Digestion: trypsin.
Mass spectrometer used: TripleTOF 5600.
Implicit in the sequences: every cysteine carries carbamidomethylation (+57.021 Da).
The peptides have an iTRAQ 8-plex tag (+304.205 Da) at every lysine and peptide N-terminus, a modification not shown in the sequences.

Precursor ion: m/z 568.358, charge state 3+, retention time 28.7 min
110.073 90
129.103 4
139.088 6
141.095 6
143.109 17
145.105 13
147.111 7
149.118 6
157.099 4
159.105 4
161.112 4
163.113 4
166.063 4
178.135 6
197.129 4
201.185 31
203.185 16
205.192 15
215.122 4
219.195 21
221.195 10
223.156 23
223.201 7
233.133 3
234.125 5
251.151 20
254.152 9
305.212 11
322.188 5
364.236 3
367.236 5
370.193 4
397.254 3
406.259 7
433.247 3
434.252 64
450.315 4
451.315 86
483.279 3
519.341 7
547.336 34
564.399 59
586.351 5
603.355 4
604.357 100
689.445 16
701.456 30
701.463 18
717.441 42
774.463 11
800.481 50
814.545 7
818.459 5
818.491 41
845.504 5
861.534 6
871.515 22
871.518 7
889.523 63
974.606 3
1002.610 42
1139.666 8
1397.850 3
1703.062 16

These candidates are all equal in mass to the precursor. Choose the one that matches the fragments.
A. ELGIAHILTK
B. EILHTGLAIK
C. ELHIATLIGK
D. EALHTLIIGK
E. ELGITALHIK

(E)

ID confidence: 99%
What each peak is: {"110.073": "immonium H", "305.212": "cleaved tag", "322.188": "int(ALH)", "406.259": "a1", "434.252": "b1", "451.315": "y1", "519.341": "a2", "547.336": "b2", "564.399": "y2", "586.351": "b3-H2O", "604.357": "b3", "689.445": "a4", "701.463": "y3", "717.441": "b4", "800.481": "b5-H2O", "814.545": "y4", "818.491": "b5", "861.534": "a6", "871.518": "b6-H2O", "889.523": "b6", "1002.610": "b7", "1139.666": "b8", "1703.062": "precursor"}